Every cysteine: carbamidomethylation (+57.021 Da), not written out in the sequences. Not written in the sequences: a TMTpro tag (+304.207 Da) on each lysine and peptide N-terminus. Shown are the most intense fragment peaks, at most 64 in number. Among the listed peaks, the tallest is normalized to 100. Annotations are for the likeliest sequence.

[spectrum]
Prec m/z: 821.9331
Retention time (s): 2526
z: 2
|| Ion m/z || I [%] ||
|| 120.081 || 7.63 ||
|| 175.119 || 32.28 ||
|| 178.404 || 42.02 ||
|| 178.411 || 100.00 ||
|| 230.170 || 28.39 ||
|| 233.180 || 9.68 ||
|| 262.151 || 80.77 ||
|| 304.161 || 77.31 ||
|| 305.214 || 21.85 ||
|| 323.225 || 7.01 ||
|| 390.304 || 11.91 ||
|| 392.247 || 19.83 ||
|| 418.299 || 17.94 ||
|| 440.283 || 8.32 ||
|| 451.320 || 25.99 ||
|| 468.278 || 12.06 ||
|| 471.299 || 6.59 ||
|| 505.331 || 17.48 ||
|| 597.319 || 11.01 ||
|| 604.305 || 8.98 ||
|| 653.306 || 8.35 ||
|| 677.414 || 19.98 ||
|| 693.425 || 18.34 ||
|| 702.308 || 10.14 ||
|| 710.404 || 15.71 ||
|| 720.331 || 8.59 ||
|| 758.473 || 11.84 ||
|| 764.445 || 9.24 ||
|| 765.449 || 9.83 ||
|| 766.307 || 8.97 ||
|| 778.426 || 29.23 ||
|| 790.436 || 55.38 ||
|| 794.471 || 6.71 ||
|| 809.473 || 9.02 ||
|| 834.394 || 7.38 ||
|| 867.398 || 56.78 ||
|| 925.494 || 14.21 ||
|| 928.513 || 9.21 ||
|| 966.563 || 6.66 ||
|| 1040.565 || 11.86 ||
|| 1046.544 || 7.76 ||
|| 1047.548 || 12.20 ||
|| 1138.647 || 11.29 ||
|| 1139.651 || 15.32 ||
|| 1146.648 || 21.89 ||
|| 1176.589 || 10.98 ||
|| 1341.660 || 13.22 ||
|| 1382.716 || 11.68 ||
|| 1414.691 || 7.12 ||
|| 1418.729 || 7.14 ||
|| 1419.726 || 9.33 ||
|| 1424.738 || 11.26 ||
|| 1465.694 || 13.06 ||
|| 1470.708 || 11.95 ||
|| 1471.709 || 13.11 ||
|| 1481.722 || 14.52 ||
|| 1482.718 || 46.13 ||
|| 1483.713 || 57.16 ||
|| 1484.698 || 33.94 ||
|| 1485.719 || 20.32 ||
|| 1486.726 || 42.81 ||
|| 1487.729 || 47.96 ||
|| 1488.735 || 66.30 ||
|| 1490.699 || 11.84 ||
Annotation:
175.12,y1 +R
262.15,y2 +S
604.31,y5 +LND
834.39,y7 +TE
1046.54,y9 +LV
468.28,b1 +Y
597.32,b2 +E
710.40,b3 +L
809.47,b4 +V
440.28,a1
305.21,intact tag
Peptide call: YELVTELNDSR [fairly confident]
PTMs: only the fixed ones
Calculated mass: 1641.8535 Da
Intensity explained: 15%
Bond coverage: 7 of 10
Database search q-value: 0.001
From protein: Centromere protein F (CENPF, P49454)
Position in protein: 1315-1325
Organism: Homo sapiens

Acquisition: Derived from Homo sapiens. Sample details: strain: HCT116; material: cell lysate; extract: soluble fraction after 48-58 °C heat gradient; multiplexed treatments: water control, O-acetyl-ADP-ribose, ADP-ribose, nicotinamide, NAD, AMP (1 mM each). The digestion used trypsin. For these measurements the instrument was Orbitrap Fusion Lumos and fragmentation was done by HCD.